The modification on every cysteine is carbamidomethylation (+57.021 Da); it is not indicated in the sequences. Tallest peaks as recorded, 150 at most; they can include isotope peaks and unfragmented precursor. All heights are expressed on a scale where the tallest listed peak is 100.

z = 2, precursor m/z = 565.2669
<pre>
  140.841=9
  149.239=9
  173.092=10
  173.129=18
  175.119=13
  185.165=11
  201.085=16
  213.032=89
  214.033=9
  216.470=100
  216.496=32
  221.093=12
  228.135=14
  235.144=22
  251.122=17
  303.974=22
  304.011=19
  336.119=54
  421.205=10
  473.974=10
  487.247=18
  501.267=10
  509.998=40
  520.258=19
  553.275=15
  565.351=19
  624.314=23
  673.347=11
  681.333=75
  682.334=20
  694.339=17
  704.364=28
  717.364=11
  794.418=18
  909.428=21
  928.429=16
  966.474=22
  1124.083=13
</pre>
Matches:
1. YGDLGAYGSAR | 0.99
Error: -0.7 ppm | Bonds covered: 7 of 10 | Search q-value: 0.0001 | Protein match: NADH dehydrogenase [ubiquinone] 1 beta subcomplex subunit 10 (ndufb10, Q6PC16) | Residues: 143-153 | Taxon: Danio rerio
Peak assignments:
  175.12 y1
  221.09 b2
  336.12 b3
  553.28 y5
  624.31 y6
  681.33 y7
  682.33 y7 isotope
  794.42 y8
  966.47 y10

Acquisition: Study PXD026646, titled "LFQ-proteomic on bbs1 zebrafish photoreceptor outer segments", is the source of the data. Species sampled: Danio rerio. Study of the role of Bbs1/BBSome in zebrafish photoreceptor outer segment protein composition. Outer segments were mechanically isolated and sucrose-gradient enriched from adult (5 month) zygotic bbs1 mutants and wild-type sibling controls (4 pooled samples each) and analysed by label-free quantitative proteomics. Proteins were subjected to digestion with trypsin. Instrument: Q Exactive HF, HCD.